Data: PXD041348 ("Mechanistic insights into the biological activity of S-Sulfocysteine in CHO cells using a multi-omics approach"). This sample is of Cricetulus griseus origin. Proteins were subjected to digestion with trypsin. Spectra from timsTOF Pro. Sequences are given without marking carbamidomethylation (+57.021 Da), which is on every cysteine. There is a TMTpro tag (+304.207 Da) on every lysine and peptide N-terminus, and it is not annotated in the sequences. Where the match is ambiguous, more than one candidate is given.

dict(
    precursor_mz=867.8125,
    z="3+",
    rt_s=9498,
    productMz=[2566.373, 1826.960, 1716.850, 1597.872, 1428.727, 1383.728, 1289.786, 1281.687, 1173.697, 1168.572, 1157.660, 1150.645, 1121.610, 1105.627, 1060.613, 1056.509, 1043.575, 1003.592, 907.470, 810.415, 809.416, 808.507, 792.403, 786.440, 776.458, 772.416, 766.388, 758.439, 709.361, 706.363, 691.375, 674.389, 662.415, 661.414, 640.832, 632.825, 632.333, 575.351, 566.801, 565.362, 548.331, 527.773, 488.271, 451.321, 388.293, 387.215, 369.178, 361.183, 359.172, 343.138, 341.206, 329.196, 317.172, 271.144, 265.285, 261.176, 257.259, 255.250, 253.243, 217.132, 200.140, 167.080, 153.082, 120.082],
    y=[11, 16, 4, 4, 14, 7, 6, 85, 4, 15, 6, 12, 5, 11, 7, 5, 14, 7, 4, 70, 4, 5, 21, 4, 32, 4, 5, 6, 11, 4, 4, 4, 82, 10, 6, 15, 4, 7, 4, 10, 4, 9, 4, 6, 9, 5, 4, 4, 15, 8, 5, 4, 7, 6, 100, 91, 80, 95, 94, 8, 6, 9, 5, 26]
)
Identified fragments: F immonium at 120.082, int(PFN) at 359.172, y1 at 451.321, y2-NH3 at 548.331, y2 at 565.362, y3 at 662.415, b4 at 709.361, y4 at 776.458, b5-H2O at 792.403, b5 at 810.415, b6 at 907.470, y6 at 1003.592, y7-NH3 at 1043.575, y7 at 1060.613, b8 at 1168.572, y8 at 1173.697, b9 at 1281.687, b10 at 1428.727
Suggested sequence: SESTTPFNLFIGNLNPNK
Match probability: 0.99
Mods: only the fixed ones | Formula: C105[13C]14H187N25[15N]4O35 | Precursor error: +2.4 ppm | Bonds covered: 12 of 17 | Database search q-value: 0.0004 | Neutral mass: 2600.416 Da | Peptide ends: one end was not made by the enzyme | Residues the ladder does not order: S1-T4, F7-N8, N13-L14